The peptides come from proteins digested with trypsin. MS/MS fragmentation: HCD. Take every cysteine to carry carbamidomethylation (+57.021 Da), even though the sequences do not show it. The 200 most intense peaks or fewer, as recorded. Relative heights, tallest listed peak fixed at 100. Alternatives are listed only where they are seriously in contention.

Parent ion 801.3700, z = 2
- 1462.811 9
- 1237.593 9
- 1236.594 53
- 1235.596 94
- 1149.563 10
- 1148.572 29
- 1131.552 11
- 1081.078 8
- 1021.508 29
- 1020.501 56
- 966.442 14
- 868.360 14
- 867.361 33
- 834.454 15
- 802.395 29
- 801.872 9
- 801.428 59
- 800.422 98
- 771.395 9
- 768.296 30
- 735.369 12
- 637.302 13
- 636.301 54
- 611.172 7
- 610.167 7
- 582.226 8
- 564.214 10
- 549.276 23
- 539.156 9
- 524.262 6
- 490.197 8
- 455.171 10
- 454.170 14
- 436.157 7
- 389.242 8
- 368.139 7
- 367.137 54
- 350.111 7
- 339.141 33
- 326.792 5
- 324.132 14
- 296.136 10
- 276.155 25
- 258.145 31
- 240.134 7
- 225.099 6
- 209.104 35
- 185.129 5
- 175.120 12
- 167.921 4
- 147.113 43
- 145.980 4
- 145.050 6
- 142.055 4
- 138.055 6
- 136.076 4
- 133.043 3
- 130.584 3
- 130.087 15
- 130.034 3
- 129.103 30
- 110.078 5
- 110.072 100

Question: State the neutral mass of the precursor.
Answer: 1600.725 Da, obtained as 2 × (m/z − 1.00728).

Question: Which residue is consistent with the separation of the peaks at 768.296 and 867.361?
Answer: Gap of 99.065 observed, consistent with residue mass 99.068 for valine (V).

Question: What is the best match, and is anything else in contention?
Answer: [+43.0058]-DAHSQGEVVSCLEK
Est. probability: 99%
Competing matches: none in contention

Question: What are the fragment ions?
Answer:
y1	147.11
y2	276.16
y3	389.24
y4	549.28
y5	636.30
y6	735.37
y7	834.45
y9	1020.50
y10	1148.57
y11	1235.60
b3	367.14
b4	454.17
b5	582.23
b7	768.30
b8	867.36
b9	966.44
y1-H2O	129.10
y1-NH3	130.09
y2-H2O	258.15
y10-NH3	1131.55
b4-H2O	436.16
b5-H2O	564.21
a3	339.14
internal AH	209.10
internal HS	225.10
internal AHS	296.14
internal SCLE	490.20
immonium H	110.07
immonium C(cam)	133.04
b3 isotope	368.14
y5 isotope	637.30
b8 isotope	868.36
y9 isotope	1021.51
y11 isotope	1236.59
y11 2nd isotope	1237.59

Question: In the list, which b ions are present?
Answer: b3, b4, b5, b7, b8 and b9.